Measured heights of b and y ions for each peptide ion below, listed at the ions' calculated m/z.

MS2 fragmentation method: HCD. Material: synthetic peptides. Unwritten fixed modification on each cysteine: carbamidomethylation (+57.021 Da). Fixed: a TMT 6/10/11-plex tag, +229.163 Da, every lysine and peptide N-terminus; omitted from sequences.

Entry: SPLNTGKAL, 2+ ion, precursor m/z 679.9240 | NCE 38
    317.202(100) [b1]
    414.255(2) [b2]
    521.827(10) [y8²⁺]
    527.339(13) [b3]
    560.397(7) [y3]
    578.858(31) [b7²⁺]
    614.377(25) [b8²⁺]
    617.418(26) [y4]
    641.382(14) [b4]
    718.466(23) [y5]
    742.430(8) [b5]
    799.451(6) [b6]
    832.509(26) [y6]
    945.593(7) [y7]
    1042.646(62) [y8]
    1156.709(1) [b7]

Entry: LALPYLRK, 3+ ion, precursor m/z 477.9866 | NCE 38
    266.692(2) [y2²⁺]
    323.234(3) [y3²⁺]
    343.254(22) [b1]
    376.276(37) [y1]
    404.766(1) [y4²⁺]
    414.291(54) [b2]
    453.292(15) [y5²⁺]
    509.834(7) [y6²⁺]
    527.375(100) [b3]
    528.842(7) [b7²⁺]
    532.377(3) [y2]
    545.353(30) [y7²⁺]
    624.428(2) [b4]
    787.492(16) [b5]
    808.524(2) [y4]
    900.576(3) [b6]
    905.577(14) [y5]
    1018.661(1) [y6]
    1089.698(3) [y7]

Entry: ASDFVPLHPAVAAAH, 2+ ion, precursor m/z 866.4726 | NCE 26
    156.077(16) [y1]
    227.114(6) [y2]
    298.151(6) [y3]
    369.188(7) [y4]
    503.266(18) [b3]
    548.803(11) [b8²⁺]
    632.848(15) [b10²⁺]
    636.346(29) [y7]
    650.335(5) [b4]
    682.382(18) [b11²⁺]
    717.901(44) [b12²⁺]
    749.403(22) [b5]
    753.419(70) [b13²⁺]
    773.405(5) [y8]
    788.938(100) [b14²⁺]
    959.540(12) [b7]
    983.542(14) [y10]
    1096.599(28) [b8]
    1229.679(11) [y12]

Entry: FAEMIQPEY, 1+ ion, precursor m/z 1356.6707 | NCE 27
    377.239(3) [b1]
    408.177(3) [y3]
    448.276(3) [b2]
    536.235(1) [y4]
    577.318(11) [b3]
    708.359(24) [b4]
    821.443(44) [b5]
    949.501(100) [b6]
    1046.554(1) [b7]
    1175.597(7) [b8]

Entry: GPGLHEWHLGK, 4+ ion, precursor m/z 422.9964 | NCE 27
    273.694(13) [y3²⁺]
    287.192(4) [b1]
    342.224(9) [y4²⁺]
    346.208(9) [b5²⁺]
    376.276(9) [y1]
    379.212(26) [y7³⁺]
    381.868(19) [b8³⁺]
    410.729(19) [b6²⁺]
    416.907(2) [y8³⁺]
    419.563(4) [b9³⁺]
    433.297(100) [y2]
    435.263(6) [y5²⁺]
    441.266(24) [b3]
    499.785(11) [y6²⁺]
    503.769(11) [b7²⁺]
    546.381(22) [y3]
    554.350(28) [b4]
    568.314(15) [y7²⁺]
    572.298(37) [b8²⁺]
    683.440(2) [y4]
    820.451(4) [b6]
    869.519(2) [y5]
    1006.531(4) [b7]

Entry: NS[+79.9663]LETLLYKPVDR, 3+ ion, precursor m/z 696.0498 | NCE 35
    175.119(100) [y1]
    195.111(2) [y3²⁺]
    290.146(4) [y2]
    344.213(22) [b1]
    389.214(1) [y3]
    422.266(8) [y5²⁺]
    486.267(42) [y4]
    503.798(15) [y6²⁺]
    511.211(9) [b2]
    560.340(14) [y7²⁺]
    616.882(10) [y8²⁺]
    667.406(31) [y9²⁺]
    731.927(11) [y10²⁺]
    753.338(8) [b4]
    788.469(30) [y11²⁺]
    800.941(13) [b9²⁺]
    843.525(7) [y5]
    899.002(5) [b11²⁺]
    956.515(13) [b12²⁺]
    1006.588(10) [y6]
    1119.672(5) [y7]
    1232.756(2) [y8]
    1333.804(2) [y9]

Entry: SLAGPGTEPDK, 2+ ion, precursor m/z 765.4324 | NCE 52
    317.202(100) [b1]
    376.276(41) [y1]
    430.286(44) [b2]
    491.303(4) [y2]
    501.323(22) [b3]
    558.345(14) [b4]
    588.355(14) [y3]
    655.398(1) [b5]
    712.419(4) [b6]

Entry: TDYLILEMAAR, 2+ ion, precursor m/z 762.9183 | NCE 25
    175.119(36) [y1]
    317.193(3) [y3]
    331.218(19) [b1]
    446.245(100) [b2]
    448.234(50) [y4]
    577.276(6) [y5]
    609.308(11) [b3]
    690.360(12) [y6]
    722.392(18) [b4]
    803.444(8) [y7]
    835.476(21) [b5]
    916.528(7) [y8]
    948.560(7) [b6]
    1077.603(21) [b7]
    1079.592(34) [y9]
    1194.619(9) [y10]
    1279.681(6) [b9]
    1350.718(3) [b10]